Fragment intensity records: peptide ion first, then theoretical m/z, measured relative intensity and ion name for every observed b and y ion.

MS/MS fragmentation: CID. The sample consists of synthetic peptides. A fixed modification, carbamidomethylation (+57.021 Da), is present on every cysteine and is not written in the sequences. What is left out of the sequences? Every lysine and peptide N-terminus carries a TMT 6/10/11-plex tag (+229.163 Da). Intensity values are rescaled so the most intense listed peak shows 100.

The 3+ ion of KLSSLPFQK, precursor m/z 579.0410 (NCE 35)
294.218 = 4 b1^2,
326.205 = 2 y3^2,
350.760 = 5 b2^2,
374.731 = 30 y4^2,
376.276 = 22 y1,
394.276 = 21 b3^2,
431.273 = 4 y5^2,
437.792 = 65 b4^2,
494.334 = 90 b5^2,
504.334 = 29 y2,
542.860 = 10 b6^2,
587.428 = 2 b1,
616.394 = 15 b7^2,
651.403 = 22 y3,
680.424 = 12 b8^2,
700.512 = 2 b2,
748.456 = 100 y4,
787.544 = 2 b3,
861.540 = 5 y5,
874.576 = 8 b4,
948.572 = 5 y6,
987.660 = 23 b5,
1035.604 = 2 y7,
1148.688 = 2 y8,
1231.781 = 1 b7

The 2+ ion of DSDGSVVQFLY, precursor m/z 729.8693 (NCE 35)
295.165 = 22 y2,
442.234 = 22 y3,
570.292 = 56 y4,
669.361 = 33 y5,
790.378 = 67 b6,
889.446 = 100 b7,
1017.505 = 100 b8,
1164.573 = 89 b9

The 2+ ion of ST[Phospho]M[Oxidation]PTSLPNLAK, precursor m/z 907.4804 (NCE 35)
317.202 = 4 b1,
376.276 = 20 y1,
447.313 = 10 y2,
498.216 = 22 b2,
560.397 = 6 y3,
645.252 = 10 b3,
658.876 = 1 y10^2,
674.440 = 5 y4,
742.304 = 2 b4,
749.383 = 2 y11^2,
771.493 = 77 y5,
843.352 = 25 b5,
884.577 = 21 y6,
930.384 = 1 b6,
971.609 = 11 y7,
1043.468 = 6 b7,
1072.656 = 3 y8,
1169.709 = 100 y9,
1254.564 = 3 b9,
1316.745 = 66 y10,
1367.648 = 3 b10,
1438.685 = 8 b11,
1497.759 = 2 y11

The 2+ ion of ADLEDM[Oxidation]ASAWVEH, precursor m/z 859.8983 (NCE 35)
285.119 = 17 y2,
384.188 = 22 y3,
400.190 = 11 y7^2,
416.234 = 33 b2,
529.318 = 6 b3,
531.221 = 22 y9^2,
570.267 = 22 y4,
641.304 = 11 y5,
658.361 = 33 b4,
728.336 = 33 y6,
773.388 = 100 b5,
799.373 = 6 y7,
920.423 = 11 b6,
946.409 = 28 y8,
991.460 = 17 b7,
1061.436 = 11 y9,
1078.492 = 22 b8,
1149.530 = 67 b9,
1303.562 = 17 y11,
1335.609 = 50 b10,
1434.677 = 78 b11,
1563.720 = 83 b12

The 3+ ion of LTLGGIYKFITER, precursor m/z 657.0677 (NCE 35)
304.162 = 2 y2,
343.254 = 18 b1,
405.209 = 5 y3,
444.302 = 12 b2,
511.813 = 7 y6^2,
518.293 = 5 y4,
557.386 = 11 b3,
593.345 = 14 y7^2,
614.407 = 9 b4,
665.362 = 7 y5,
671.429 = 19 b5,
678.398 = 5 y9^2,
706.909 = 19 y10^2,
726.455 = 53 b9^2,
763.451 = 25 y11^2,
782.997 = 23 b10^2,
784.513 = 16 b6,
813.974 = 53 y12^2,
833.521 = 25 b11^2,
898.042 = 100 b12^2,
947.576 = 4 b7,
1022.620 = 2 y6,
1185.683 = 4 y7,
1412.810 = 2 y10